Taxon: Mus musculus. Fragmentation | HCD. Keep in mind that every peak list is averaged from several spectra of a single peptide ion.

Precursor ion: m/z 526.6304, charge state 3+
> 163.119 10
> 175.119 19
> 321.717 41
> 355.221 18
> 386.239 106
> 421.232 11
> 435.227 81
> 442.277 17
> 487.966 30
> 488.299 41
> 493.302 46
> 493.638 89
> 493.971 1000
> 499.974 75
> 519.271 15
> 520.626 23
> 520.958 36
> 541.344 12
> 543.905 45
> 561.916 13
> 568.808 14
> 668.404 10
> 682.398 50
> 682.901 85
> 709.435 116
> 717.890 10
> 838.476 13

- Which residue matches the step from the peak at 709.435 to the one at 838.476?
  The gap equals 129.041 and corresponds to glutamate (E), which has a residue mass of 129.043.

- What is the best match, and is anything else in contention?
  1. [+144.1021]-RK[+144.1021]S[+79.9663]EPAVGPLR 99%

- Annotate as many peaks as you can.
  175.12 [y1]; 321.72 [b3-H3PO4++]; 355.22 [y7++]; 386.24 [b4-H3PO4++]; 435.23 [b4++]; 442.28 [y4]; 493.97 [precursor-H3PO4+++]; 519.27 [b6++]; 520.63 [precursor-H2O+++]; 520.96 [precursor-NH3+++]; 541.34 [y5]; 568.81 [b7++]; 709.44 [y7]; 838.48 [y8]

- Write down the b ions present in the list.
  b4, b6 and b7.